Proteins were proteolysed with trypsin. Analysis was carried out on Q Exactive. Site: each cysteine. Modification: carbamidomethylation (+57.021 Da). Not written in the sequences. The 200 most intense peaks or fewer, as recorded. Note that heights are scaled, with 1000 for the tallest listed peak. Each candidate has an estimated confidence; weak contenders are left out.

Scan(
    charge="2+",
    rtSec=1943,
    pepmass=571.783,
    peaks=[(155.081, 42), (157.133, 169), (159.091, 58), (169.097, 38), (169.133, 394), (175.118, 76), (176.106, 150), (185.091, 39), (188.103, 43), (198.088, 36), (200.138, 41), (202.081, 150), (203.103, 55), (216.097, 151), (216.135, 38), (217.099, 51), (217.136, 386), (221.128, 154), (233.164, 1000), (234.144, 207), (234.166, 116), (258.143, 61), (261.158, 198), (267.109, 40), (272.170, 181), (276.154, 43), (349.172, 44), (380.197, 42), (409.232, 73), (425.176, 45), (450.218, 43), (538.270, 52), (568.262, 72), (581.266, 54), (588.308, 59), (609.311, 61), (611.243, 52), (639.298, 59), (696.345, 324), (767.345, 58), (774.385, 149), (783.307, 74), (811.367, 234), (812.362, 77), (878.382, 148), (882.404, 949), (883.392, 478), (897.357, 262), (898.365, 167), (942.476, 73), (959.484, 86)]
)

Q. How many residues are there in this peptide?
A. Number of residues: 10.

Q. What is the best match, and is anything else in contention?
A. FIADSAEHPR
Reliability: secure

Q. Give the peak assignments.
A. {"175.118": "y(1)", "233.164": "a(2)", "234.166": "a(2) iso1", "261.158": "b(2)", "267.109": "EH internal", "272.170": "y(2)", "409.232": "y(3)", "425.176": "SAEH internal", "538.270": "y(4)", "609.311": "y(5)", "696.345": "y(6)", "811.367": "y(7)", "882.404": "y(8)"}

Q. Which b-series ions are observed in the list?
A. b2.

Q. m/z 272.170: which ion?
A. m/z 272.170 = y(2); the last 2 residues (PR), charge 1+.

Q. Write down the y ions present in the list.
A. y1, y2, y3, y4, y5, y6, y7 and y8.